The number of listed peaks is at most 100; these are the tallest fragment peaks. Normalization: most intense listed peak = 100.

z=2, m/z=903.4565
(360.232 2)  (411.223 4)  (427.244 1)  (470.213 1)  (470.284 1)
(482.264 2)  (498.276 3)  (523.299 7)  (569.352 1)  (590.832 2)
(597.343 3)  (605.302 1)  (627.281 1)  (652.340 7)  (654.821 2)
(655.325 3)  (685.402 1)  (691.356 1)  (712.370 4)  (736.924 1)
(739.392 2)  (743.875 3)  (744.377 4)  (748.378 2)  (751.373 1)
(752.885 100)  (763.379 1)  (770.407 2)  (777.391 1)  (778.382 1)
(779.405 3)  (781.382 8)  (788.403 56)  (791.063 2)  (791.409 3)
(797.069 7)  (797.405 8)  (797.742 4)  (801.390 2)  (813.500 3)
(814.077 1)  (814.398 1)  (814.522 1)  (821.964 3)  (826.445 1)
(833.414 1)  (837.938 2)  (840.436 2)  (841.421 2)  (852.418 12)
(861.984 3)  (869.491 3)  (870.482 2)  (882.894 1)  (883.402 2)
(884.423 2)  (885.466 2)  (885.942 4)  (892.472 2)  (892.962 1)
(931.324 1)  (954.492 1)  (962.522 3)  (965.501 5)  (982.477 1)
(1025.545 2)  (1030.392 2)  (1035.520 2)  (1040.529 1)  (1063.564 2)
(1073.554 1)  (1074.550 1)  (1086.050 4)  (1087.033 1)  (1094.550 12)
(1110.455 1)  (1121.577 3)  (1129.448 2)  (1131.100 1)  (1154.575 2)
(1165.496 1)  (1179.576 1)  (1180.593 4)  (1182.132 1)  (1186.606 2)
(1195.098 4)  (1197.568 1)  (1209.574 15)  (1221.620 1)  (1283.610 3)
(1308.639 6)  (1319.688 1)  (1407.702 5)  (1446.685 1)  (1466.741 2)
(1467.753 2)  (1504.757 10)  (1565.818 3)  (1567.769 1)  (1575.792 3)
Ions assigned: [(360.232, "y3+"), (411.223, "internal PVVD"), (498.276, "b5+"), (523.299, "y4+"), (597.343, "b6+"), (652.340, "y5+"), (654.821, "y11++"), (655.325, "y11++ M+1"), (712.370, "b7+"), (743.875, "y13-H2O++"), (744.377, "y13-NH3++"), (752.885, "y13++"), (763.379, "y6-H2O+"), (779.405, "y14-H2O++"), (781.382, "y6+"), (788.403, "y14++"), (837.938, "y15++"), (841.421, "b8+"), (852.418, "y7+"), (954.492, "b9+"), (965.501, "y8+"), (1025.545, "b10+"), (1094.550, "y9+"), (1154.575, "b11+"), (1209.574, "y10+"), (1283.610, "b12+"), (1308.639, "y11+"), (1407.702, "y12+"), (1446.685, "b13+"), (1504.757, "y13+"), (1575.792, "y14+")]
Sequence: MVAPVVDELAEEYKGR
How sure: confident
Also possible: none in contention
Modified residues: none
Error: -2.5 ppm
Bonds covered: 13 of 15
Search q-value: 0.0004
Measured neutral mass: 1804.898 Da

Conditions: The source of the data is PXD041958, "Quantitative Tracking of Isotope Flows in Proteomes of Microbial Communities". Sample details: organism: acid mine drainage microbial community; material: biofilm; time: time point 0; setting: laboratory bioreactor, 40 °C, aerobic. The peptides come from proteins digested with trypsin. Which instrument and fragmentation? LTQ Orbitrap Velos and CID.